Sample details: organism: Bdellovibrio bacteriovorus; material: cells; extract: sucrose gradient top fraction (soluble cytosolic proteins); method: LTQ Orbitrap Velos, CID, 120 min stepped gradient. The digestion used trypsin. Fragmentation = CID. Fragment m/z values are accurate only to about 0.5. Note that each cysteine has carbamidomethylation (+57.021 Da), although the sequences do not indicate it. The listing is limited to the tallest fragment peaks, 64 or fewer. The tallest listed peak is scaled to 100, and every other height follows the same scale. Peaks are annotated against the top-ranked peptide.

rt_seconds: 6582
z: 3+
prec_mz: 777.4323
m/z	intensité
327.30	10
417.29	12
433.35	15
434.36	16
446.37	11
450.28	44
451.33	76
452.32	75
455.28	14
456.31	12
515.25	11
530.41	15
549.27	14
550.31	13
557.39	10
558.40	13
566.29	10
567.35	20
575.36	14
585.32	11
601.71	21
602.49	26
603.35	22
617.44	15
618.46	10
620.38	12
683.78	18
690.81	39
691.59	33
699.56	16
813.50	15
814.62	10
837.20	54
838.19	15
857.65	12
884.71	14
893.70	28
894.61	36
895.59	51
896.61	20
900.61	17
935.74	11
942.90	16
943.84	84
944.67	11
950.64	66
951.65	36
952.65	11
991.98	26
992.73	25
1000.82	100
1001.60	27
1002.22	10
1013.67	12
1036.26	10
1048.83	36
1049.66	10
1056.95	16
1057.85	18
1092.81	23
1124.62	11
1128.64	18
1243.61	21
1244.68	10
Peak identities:
- y4, 446.37
- y8, 900.61
- y9 +L, 1013.67
- y10 +D, 1128.64
- y11 +D, 1243.61
- y12++ +H, 690.81
- y15++ +PVH, 857.65
- y16++ +R, 935.74
- y18++ +II, 1048.83
- b5, 617.44
- b7 +PV, 813.50
- b8 +H, 950.64
- b10++ +HD, 601.71
- b14++, 837.20
- b15++ +L, 893.70
- b16++ +V, 942.90
- b17++ +D, 1000.82
- b18++ +L, 1056.95
- b19++ +A, 1092.81
- b15-H2O++, 884.71
- b8 isotope, 951.65
- y11 isotope, 1244.68
Leading candidate: SFIIRPVHHDDLNQLVDLAK, fairly high, 90%
Modified residues: none
Theoretical neutral mass: 2329.2543 Da
Intensity explained: 39%
Backbone bonds with an ion: 15 of 19
Organism: Bdellovibrio bacteriovorus
Residues whose order the peaks leave open: S1-F2, P6-V7, N13-Q14